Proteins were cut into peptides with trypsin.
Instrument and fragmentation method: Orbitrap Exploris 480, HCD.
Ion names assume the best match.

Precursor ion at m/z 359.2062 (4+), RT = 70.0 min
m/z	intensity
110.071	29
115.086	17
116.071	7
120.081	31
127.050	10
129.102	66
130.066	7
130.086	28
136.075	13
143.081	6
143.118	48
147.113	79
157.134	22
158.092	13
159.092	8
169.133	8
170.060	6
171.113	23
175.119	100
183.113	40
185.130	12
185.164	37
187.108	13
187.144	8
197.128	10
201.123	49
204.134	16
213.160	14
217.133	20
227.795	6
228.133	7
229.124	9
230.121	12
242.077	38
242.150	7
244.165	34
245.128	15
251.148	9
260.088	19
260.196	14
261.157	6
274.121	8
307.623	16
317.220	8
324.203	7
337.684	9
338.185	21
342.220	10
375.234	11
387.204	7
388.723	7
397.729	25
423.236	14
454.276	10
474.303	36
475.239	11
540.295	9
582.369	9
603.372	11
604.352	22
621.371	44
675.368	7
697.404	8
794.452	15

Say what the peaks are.
147.113 (y1+ +K) | 204.134 (y2+ +G) | 317.220 (y3+ +L) | 454.276 (y4+ +H) | 582.369 (y5+ +K) | 697.404 (y6+ +D) | 794.452 (y7+ +P) | 397.729 (y7++) | 540.295 (y10++ +GLD) | 171.113 (b2+ +VA) | 242.150 (b3+ +A) | 129.102 (y1-H2O+) | 130.086 (y1-NH3+) | 187.108 (y2-NH3+) | 388.723 (y7-H2O++) | 143.118 (a2+) | 110.071 (Imm-H)

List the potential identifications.
VAALGLDPDKHLGK
Conf.: 99%
Alternative assignments: none close

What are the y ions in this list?
y1, y2, y3, y4, y5, y6, y7 and y10.

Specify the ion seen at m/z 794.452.
mz=794.452; ion=y7+; description=the last 7 residues (PDKHLGK), charge 1+